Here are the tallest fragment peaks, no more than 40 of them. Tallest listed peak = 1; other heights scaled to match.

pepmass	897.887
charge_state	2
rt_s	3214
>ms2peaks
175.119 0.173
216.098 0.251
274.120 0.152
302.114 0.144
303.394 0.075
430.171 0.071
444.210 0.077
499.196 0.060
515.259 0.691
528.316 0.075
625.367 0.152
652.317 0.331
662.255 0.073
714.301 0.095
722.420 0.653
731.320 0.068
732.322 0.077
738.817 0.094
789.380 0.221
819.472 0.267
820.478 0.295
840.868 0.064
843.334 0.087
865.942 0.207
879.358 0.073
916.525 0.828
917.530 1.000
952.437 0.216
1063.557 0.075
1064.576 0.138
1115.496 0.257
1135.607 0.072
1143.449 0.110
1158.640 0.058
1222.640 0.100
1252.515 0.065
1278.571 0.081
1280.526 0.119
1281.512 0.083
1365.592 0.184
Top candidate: DWQSYYYHHPQDR [0.99]
Formula: C82H103N23O24
Theoretical neutral mass: 1793.7546 Da
Intensity explained: 40%
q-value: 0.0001
Protein match: Heterogeneous nuclear ribonucleoprotein U-like protein 2 (HNRNPUL2, Q1KMD3)
Residues: 721-733
Species: Homo sapiens
Observed mass: 1793.759 Da
Peak identities:
175.12 y(1)
274.12 a(2)
302.11 b(2)
430.17 b(3)
499.20 b(4)-H2O
515.26 y(4)
652.32 y(5)
662.26 b(5)-H2O
738.82 y(11)-NH3^2
789.38 y(6)
843.33 b(6)
952.44 y(7)
1115.50 y(8)
1143.45 b(8)
1252.52 a(9)
1278.57 y(9)
1280.53 b(9)
1365.59 y(10)

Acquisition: Species: Homo sapiens. The sample: material: cells; extract: anti-Flag immunoprecipitation. The enzyme used for digestion was trypsin. Precursors were fragmented using HCD; instrument: Q Exactive HF.